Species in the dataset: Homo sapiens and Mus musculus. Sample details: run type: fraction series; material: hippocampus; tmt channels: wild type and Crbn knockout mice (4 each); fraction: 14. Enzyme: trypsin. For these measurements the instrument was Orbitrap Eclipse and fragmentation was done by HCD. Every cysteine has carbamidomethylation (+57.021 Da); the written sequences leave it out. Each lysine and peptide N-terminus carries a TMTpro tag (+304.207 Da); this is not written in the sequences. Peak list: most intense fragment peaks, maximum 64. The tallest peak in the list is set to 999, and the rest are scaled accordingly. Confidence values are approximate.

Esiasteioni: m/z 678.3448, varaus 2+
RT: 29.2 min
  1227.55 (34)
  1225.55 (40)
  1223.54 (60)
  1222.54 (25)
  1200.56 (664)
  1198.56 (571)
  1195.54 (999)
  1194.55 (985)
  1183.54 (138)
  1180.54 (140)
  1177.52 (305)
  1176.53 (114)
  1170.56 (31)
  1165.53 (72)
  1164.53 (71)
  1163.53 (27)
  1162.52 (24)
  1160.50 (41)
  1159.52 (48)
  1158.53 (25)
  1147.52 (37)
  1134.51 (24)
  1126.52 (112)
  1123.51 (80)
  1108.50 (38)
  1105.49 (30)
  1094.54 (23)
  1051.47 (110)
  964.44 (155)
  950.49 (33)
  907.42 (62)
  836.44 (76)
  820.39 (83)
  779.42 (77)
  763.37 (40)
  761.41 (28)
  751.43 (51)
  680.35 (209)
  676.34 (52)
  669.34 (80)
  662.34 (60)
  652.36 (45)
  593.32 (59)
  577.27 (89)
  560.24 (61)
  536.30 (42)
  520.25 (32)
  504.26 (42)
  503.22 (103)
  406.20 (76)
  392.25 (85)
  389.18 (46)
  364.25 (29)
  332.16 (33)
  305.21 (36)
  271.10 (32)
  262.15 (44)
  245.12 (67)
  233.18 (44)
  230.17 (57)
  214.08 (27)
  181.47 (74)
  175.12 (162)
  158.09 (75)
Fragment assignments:
- y1 +R, 175.12
- y2 +S, 262.15
- y4 +GS, 406.20
- y5 +N, 520.25
- y6 +G, 577.27
- y7 +V, 676.34
- y8 +S, 763.37
- y9 +G, 820.39
- y10 +S, 907.42
- y11 +G, 964.44
- b1 +S, 392.25
- b3 +GS, 536.30
- b4 +G, 593.32
- b5 +S, 680.35
- b6 +V, 779.42
- b7 +G, 836.44
- b8 +N, 950.49
- b10 +GS, 1094.54
- y1-NH3, 158.09
- y2-NH3, 245.12
- y3-NH3, 332.16
- y4-NH3, 389.18
- y5-NH3, 503.22
- y6-NH3, 560.24
- b5-H2O, 662.34
- b6-H2O, 761.41
- b11-NH3, 1164.53
- a1, 364.25
- a5, 652.36
- a6, 751.43
- precursor-H2O++, 669.34
- intact tag, 305.21
- b11-NH3 13C, 1165.53
What it could be:
#1 SGSGSVGNGSSR (secure, 99%)
Mods: only the fixed ones
Formula: C46[13C]7H91N17[15N]2O22
Error: -0.8 ppm
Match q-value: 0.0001
Order taken from the database: G9-S10